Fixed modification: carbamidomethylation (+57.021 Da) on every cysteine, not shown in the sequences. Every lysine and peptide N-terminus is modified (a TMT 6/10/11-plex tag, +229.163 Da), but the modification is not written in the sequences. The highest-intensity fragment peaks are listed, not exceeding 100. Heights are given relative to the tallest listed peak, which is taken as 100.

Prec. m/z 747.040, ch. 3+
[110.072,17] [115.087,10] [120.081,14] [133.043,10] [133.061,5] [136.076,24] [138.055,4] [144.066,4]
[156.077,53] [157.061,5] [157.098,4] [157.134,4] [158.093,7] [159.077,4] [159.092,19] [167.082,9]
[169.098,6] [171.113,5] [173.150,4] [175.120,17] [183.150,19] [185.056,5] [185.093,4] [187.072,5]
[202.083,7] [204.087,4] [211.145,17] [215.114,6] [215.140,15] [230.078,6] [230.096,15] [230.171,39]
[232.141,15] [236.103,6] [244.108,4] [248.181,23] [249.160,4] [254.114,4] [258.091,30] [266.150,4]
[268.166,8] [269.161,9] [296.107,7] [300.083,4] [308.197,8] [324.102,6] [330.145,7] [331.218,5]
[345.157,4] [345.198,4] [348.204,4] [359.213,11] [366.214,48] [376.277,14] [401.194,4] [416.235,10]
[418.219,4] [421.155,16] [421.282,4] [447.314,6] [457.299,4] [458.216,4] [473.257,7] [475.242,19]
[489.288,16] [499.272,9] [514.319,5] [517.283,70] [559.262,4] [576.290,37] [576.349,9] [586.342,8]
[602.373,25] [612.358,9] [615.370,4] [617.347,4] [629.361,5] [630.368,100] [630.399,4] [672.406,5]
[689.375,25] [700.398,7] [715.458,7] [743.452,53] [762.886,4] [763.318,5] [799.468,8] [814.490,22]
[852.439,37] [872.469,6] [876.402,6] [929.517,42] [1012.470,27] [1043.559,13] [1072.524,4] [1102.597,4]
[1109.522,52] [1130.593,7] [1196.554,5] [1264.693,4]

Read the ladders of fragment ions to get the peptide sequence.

The precursor ion at m/z 747.040 carries charge 3+, so its neutral mass is 2238.098 Da.

Series: y; read from: C-terminus; start: water plus a proton (19.018):
y1 175.120: +156.102 = R
y2 232.141: +57.021 = G
y3 418.219: +186.078 = W
y4 475.242: +57.023 = G
y5 576.290: +101.048 = T
y6 689.375: +113.085 = L/I
y7 852.439: +163.064 = Y
y8 1012.470: +160.031 = C(+57.02)
y9 1109.522: +97.052 = P
y10 1196.554: +87.032 = S
Taking the last y ion from MH+ leaves 1042.55 = a gap of unknown composition

For the b series, read from the N-terminus and start from a proton (1.007):
b1 359.213: +358.206 = E with the terminal +229.16
b2 416.235: +57.022 = G
b3 517.283: +101.048 = T
b4 630.368: +113.085 = L/I
b5 743.452: +113.084 = L/I
b6 814.490: +71.038 = A
b7 929.517: +115.027 = a mass that would fit D
b8 1043.559: +114.042 = N
b9 1130.593: +87.034 = S

These steps get as far as EGTLLA(115.027 Da)NSPCYLTGWGR, leaving the gaps open. L stands for leucine or isoleucine, which have the same mass.

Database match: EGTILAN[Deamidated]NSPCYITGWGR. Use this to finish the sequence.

N[Deamidated] accounts for the 115.027 gap (calc. 115.027).
Peptide mass: 2238.094 Da (calculated).

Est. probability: 0.90
Also possible: EGTILANN[Deamidated]SPCYITGWGR (confidence 0.05)
Fragment annotation under the best match:
| m/z | ion |
|---|---|
| 175.120 | y1 |
| 232.141 | y2 |
| 418.219 | y3 |
| 475.242 | y4 |
| 576.290 | y5 |
| 689.375 | y6 |
| 852.439 | y7 |
| 1012.470 | y8 |
| 1109.522 | y9 |
| 1196.554 | y10 |
| 359.213 | b1 |
| 416.235 | b2 |
| 517.283 | b3 |
| 630.368 | b4 |
| 743.452 | b5 |
| 814.490 | b6 |
| 929.517 | b7 |
| 1043.559 | b8 |
| 1130.593 | b9 |
| 158.093 | y1-NH3 |
| 215.114 | y2-NH3 |
| 401.194 | y3-NH3 |
| 458.216 | y4-NH3 |
| 559.262 | y5-NH3 |
| 499.272 | b3-H2O |
| 612.358 | b4-H2O |
| 331.218 | a1 |
| 489.288 | a3 |
| 602.373 | a4 |
| 715.458 | a5 |
| 1102.597 | a9 |
| 157.098 | internal-SP-CO |
| 159.077 | internal-GT |
| 167.082 | internal-SP-H2O |
| 185.093 | internal-SP |
| 187.072 | internal-AN[Deamidated] |
| 202.083 | internal-NS |
| 215.140 | internal-TI |
| 230.078 | internal-N[Deamidated]N |
| 230.096 | internal-PC-CO |
| 244.108 | internal-GW |
| 258.091 | internal-PC |
| 296.107 | internal-CY-CO |
| 324.102 | internal-CY |
| 345.157 | internal-TGW |
| 421.155 | internal-PCY |
| 133.043 | immonium C(cam) |
| 136.076 | immonium Y |
| 159.092 | immonium W |
| 230.171 | cleaved tag |